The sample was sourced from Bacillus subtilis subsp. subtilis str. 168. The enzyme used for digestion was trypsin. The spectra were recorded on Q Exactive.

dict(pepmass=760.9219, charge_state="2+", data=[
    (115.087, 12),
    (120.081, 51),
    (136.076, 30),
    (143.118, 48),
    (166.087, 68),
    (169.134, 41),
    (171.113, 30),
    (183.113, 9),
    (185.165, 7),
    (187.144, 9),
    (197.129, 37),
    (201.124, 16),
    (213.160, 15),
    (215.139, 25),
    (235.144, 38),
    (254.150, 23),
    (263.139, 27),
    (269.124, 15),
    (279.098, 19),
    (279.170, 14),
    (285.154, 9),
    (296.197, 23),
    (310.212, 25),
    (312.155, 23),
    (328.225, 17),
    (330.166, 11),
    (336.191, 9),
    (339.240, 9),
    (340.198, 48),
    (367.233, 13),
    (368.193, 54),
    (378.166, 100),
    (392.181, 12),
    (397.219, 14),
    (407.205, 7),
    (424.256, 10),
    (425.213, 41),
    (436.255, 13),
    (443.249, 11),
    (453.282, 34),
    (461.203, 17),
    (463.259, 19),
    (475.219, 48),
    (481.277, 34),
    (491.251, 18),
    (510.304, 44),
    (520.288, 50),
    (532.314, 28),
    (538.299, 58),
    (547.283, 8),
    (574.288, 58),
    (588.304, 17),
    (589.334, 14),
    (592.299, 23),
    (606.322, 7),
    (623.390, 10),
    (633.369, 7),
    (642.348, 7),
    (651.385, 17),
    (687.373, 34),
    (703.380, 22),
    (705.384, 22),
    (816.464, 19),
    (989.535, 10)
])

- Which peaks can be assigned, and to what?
  166.087 → y1 +F
279.170 → y2 +L
336.191 → y3 +G
532.314 → y5 +PV
589.334 → y6 +G
703.380 → y8 +GG
816.464 → y9 +I
263.139 → b2 +VY
378.166 → b3 +D
491.251 → b4 +I
592.299 → b5 +T
705.384 → b6 +I
989.535 → b10
574.288 → b5-18
687.373 → b6-18
235.144 → a2
463.259 → a4
254.150 → internal GPV
269.124 → internal GGGP
285.154 → internal IGGG
310.212 → internal ITI-18
312.155 → internal DIT-18
328.225 → internal ITI
330.166 → internal DIT
367.233 → internal PVGL
392.181 → internal YDI
443.249 → internal DITI
120.081 → immonium F
136.076 → immonium Y

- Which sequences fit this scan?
  VYDITIIGGGPVGLF [99%]

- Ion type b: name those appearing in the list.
  b2, b3, b4, b5, b6 and b10.